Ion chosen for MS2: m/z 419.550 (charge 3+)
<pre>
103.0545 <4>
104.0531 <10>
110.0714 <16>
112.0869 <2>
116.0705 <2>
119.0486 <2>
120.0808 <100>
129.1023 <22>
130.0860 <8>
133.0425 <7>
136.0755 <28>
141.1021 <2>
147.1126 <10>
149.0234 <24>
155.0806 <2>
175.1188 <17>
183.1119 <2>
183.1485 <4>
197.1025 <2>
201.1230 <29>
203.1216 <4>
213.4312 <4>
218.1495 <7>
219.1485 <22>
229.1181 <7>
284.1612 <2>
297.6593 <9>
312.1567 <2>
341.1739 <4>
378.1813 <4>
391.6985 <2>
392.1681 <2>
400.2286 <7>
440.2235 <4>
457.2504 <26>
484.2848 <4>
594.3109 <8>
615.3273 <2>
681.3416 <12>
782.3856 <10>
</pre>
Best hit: FVDLTSHGPQR - almost certain
PTMs: none; Calculated mass: 1255.6309 Da; Bond coverage: 6 of 10; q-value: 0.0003; From protein: Dihydroorotase (SAMN04488557_2139, A0A1I7NGT0); Residues: 350-360; Order taken from the database: F1-L4, P9-Q10
Matched peaks:
<pre>
103.0545 <4> <n/a>
104.0531 <10> <n/a>
110.0714 <16> <immonium H>
112.0869 <2> <immonium R-NH3>
116.0705 <2> <n/a>
119.0486 <2> <n/a>
120.0808 <100> <immonium F>
129.1023 <22> <n/a>
130.0860 <8> <n/a>
133.0425 <7> <n/a>
136.0755 <28> <n/a>
141.1021 <2> <n/a>
147.1126 <10> <n/a>
149.0234 <24> <n/a>
155.0806 <2> <internal GP>
175.1188 <17> <y1>
183.1119 <2> <n/a>
183.1485 <4> <n/a>
197.1025 <2> <n/a>
201.1230 <29> <internal DL-CO>
203.1216 <4> <n/a>
213.4312 <4> <n/a>
218.1495 <7> <n/a>
219.1485 <22> <a2>
229.1181 <7> <internal DL>
284.1612 <2> <n/a>
297.6593 <9> <y5++>
312.1567 <2> <n/a>
341.1739 <4> <y6++>
378.1813 <4> <n/a>
391.6985 <2> <y7++>
392.1681 <2> <n/a>
400.2286 <7> <y3>
440.2235 <4> <y4-NH3>
457.2504 <26> <y4>
484.2848 <4> <n/a>
594.3109 <8> <y5>
615.3273 <2> <n/a>
681.3416 <12> <y6>
782.3856 <10> <y7>
</pre>

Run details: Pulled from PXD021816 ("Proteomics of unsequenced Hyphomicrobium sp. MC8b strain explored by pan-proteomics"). Biological source: Hyphomicrobium sp. MC8b. Sample details: strain: MC8b; material: cells; medium: mineral minimal medium; time: exponential phase; genome: PRJEB40967. Digestion of the proteins employed trypsin. Acquisition instrument: Q Exactive HF.